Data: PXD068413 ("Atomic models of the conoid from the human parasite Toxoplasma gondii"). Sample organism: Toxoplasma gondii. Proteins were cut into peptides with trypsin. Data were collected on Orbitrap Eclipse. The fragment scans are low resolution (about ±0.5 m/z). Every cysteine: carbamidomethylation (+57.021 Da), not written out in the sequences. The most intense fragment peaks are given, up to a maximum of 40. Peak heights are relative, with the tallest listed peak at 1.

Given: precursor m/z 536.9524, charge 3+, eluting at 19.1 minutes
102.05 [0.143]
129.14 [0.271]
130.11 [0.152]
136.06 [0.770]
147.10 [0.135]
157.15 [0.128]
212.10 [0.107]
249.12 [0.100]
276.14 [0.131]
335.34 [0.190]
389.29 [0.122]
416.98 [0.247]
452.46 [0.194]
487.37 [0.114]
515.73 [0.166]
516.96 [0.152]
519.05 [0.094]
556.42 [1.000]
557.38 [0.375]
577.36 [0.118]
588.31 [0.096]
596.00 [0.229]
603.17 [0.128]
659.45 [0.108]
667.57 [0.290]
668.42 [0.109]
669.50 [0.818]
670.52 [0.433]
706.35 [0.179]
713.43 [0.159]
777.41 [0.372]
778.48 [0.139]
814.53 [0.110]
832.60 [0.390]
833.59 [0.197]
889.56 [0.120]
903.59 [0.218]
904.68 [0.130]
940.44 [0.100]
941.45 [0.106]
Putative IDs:
  M[Oxidation]KETAEAYIGRPVK: 99%
Formula: C70H117N19O22S
Calculated monoisotopic mass: 1607.8341 Da
Mass error: +0.8 ppm
Bond coverage: 8 of 13
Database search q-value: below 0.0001
Protein: Heat shock protein (TGME49_251780, A0A125YYP6)
Position in protein: 228-241
Species: Toxoplasma gondii
Neutral mass: 1607.835 Da
Order taken from the database: M1-K2, T4-A5, G10-V13
Peak labels:
129.14,y_1-H2O
136.06,Y immonium
147.10,y_1
276.14,b_2
335.34,y_6²⁺
389.29,b_7²⁺
416.98,y_7²⁺
452.46,y_8²⁺
556.42,y_5
557.38,y_5 isotope
577.36,b_5
603.17,y_11²⁺
667.57,y_12²⁺
669.50,y_6
670.52,y_6 isotope
706.35,b_6
777.41,b_7
778.48,b_7 isotope
832.60,y_7
833.59,y_7 isotope
903.59,y_8
904.68,y_8 isotope
940.44,b_8